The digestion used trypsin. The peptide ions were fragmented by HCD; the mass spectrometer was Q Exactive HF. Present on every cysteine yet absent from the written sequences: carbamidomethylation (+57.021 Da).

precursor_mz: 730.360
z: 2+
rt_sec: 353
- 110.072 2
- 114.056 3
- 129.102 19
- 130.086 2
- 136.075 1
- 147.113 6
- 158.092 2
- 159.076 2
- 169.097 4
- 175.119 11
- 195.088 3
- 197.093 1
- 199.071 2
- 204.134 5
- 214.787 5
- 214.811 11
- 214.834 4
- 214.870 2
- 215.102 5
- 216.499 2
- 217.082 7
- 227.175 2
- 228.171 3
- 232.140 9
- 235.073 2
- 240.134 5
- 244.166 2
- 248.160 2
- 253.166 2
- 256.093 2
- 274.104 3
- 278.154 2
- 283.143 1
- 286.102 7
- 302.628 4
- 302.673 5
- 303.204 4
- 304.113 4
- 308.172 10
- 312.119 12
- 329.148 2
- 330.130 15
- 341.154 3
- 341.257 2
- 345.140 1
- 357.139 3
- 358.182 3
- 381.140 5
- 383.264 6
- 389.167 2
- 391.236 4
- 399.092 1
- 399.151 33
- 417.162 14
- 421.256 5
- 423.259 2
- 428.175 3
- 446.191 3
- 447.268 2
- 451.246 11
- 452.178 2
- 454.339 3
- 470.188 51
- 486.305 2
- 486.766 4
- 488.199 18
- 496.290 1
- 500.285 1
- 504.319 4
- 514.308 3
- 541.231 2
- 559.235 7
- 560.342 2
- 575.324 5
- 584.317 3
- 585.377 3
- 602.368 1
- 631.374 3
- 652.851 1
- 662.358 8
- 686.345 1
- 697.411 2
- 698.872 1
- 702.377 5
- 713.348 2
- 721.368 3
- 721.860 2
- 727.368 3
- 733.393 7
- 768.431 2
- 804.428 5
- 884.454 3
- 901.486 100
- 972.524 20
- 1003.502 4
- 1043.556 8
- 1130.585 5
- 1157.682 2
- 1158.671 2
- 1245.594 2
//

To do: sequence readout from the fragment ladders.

The precursor ion (m/z 730.360, charge 2+) has a neutral mass of 1458.705 Da.

y series read C-terminus first; origin at water plus a proton (19.018):
y1 175.119: +156.101 = R
y(n) 447.268: +272.149 = a gap, left open
y(n) 575.324: +128.056 = a gap, perhaps Q, or A + G
y(n) 662.358: +87.034 = S
y(n) 733.393: +71.035 = A
y(n) 804.428: +71.035 = A
y(n) 901.486: +97.058 = P
y(n) 972.524: +71.038 = A
y(n) 1043.556: +71.032 = A
y(n) 1130.585: +87.029 = S
What remains between the final y ion and the whole peptide (MH+)? 329.13 = a gap, left open

b series, read from the N-terminus, beginning at a proton (1.007):
b1 114.056: +113.049 = A with the terminal +42.01
b2 215.102: +101.046 = T
b3 330.130: +115.028 = D
b4 417.162: +87.032 = S
b5 488.199: +71.037 = A
b6 559.235: +71.036 = A

The steps fix (ac)-ATDSAAPAAS(128.056 Da)(272.149 Da)R, where a mass stands for residues that they leave open.

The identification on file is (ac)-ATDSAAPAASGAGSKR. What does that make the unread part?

GA weighs 128.059, for the gap of 128.056.
GSK weighs 272.148, for the gap of 272.149.
Peptide mass: 1458.706 Da (calculated).

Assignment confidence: 0.99
Ions assigned:
* 901.49 = y10+
* 470.19 = b5-H2O+
* 399.15 = b4-H2O+
* 972.52 = y11+
* 488.20 = b5+
* 330.13 = b3+
* 417.16 = b4+
* 312.12 = b3-H2O+
* 451.25 = y10++
* 175.12 = y1+
* 662.36 = y7+
* 1043.56 = y12+
* 733.39 = y8+
* 559.24 = b6+
* 217.08 = int TD
* 286.10 = int TDS-H2O
* 575.32 = y6+
* 215.10 = b2+
* 804.43 = y9+
* 1130.59 = y13+
* 240.13 = int AAP
* 169.10 = int AP
* 304.11 = int TDS
* 486.77 = y11++
* 884.45 = y10-NH3+
* 274.10 = int DSA
* 114.06 = b1+
* 256.09 = int DSA-H2O
* 389.17 = a4+
* 159.08 = int SA
* 447.27 = y4+
* 541.23 = b6-H2O+
* 199.07 = int TD-H2O
* 158.09 = y1-NH3+
* 345.14 = int DSAA
* 197.09 = b2-H2O+